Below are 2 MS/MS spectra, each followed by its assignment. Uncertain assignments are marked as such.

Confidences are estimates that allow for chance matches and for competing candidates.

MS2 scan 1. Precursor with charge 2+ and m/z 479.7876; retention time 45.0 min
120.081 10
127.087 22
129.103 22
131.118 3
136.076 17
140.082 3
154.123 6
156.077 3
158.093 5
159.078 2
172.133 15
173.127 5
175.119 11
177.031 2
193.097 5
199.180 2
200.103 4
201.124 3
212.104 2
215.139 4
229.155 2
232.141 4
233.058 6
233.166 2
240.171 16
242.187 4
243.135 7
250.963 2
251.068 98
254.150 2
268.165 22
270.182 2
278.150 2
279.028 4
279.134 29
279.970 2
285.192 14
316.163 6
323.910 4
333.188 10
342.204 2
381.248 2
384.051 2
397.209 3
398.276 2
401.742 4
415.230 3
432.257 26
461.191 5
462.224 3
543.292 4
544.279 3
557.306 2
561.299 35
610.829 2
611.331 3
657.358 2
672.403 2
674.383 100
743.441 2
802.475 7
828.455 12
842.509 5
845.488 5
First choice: IK[+43.0058]LEVTGR (likely, 80%) or [+43.0058]-IKLEVTGR (unlikely, 5%)
The site of the modification is ambiguous.
Interpreted peaks for the leading candidate:
  674.383 y6+
  561.299 y5+
  432.257 y4+
  268.165 b2-NH3+
  285.192 b2+
  828.455 y7-NH3+
  175.119 y1+
  333.188 y3+
  243.135 int LE
  316.163 y3-NH3+
  173.127 int VT-CO
  845.488 y7+
  158.093 y1-NH3+
  543.292 y5-H2O+
  232.141 y2+
  215.139 int LE-CO
  201.124 int VT
  415.230 y4-NH3+
  657.358 y6-NH3+
  381.248 b3-NH3+
  159.078 int TG
  398.276 b3+
  342.204 int LEV

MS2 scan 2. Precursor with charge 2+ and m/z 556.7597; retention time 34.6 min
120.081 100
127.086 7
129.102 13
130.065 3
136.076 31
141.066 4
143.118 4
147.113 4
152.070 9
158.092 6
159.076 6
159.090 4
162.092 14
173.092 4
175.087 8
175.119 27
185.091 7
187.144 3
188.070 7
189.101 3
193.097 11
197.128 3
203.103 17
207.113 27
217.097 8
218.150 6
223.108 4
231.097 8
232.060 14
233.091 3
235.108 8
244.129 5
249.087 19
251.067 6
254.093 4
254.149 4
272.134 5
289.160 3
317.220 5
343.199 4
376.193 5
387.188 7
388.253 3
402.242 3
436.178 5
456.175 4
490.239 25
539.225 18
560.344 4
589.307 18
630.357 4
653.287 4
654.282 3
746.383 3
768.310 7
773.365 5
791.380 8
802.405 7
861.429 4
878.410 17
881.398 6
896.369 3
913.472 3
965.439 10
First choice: FSSW[+15.9949]VNSNR (probable, 90%)
Calculated monoisotopic mass: 1111.5047 Da; Matched intensity: 47%
Interpreted peaks:
  120.081 Imm-F
  175.119 y1+
  207.113 a2+
  490.239 y4+
  589.307 y5+
  878.410 y7+
  965.439 y8+
  791.380 y6+
  235.108 b2+
  217.097 b2-H2O+
  387.188 y6-H2O++
  158.092 y1-NH3+
  376.193 y3+
  773.365 y6-H2O+
  272.134 y2-NH3+
  159.090 Imm-W
  289.160 y2+

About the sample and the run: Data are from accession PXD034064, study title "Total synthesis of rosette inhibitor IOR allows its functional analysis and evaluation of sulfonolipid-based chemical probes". Protein digestion was performed with trypsin.